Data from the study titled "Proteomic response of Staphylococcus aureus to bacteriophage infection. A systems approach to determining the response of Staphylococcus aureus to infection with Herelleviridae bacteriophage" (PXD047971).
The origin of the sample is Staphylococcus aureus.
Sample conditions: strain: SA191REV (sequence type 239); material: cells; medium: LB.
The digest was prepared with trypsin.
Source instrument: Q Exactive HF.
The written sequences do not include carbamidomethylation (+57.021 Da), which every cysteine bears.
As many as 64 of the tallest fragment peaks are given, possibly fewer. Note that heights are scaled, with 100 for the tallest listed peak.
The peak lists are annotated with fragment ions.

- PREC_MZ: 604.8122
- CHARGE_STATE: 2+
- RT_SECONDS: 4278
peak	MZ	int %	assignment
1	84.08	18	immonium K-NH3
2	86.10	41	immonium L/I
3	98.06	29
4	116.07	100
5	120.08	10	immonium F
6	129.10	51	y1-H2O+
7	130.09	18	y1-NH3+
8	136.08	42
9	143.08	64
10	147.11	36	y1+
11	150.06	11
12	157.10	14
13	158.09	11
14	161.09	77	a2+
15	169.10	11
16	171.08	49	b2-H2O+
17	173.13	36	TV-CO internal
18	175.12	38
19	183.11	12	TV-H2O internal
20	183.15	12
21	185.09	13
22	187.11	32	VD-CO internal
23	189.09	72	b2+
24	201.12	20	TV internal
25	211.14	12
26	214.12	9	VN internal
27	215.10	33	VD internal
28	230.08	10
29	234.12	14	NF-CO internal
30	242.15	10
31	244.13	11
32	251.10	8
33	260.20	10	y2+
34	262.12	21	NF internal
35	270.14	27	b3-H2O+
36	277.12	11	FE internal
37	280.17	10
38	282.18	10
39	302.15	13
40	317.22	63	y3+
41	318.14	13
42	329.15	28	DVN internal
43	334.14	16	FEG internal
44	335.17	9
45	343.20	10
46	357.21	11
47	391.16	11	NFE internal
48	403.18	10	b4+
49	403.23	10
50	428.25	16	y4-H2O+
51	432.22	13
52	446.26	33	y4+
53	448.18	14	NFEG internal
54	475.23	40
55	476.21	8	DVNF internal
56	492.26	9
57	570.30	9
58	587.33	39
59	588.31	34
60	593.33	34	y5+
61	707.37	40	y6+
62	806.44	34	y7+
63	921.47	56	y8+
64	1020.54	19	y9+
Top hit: STVDVNFEGLK
Chance of being right: 99%
Other candidates: none
Calculated monoisotopic mass: 1207.6085 Da
Precursor error: +1.1 ppm
Share of listed intensity explained: 61%
Cleavages seen: 9 of 10
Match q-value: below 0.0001
Protein's organism: Staphylococcus aureus
Neutral mass: 1207.610 Da
Order not shown by the fragments: S1-T2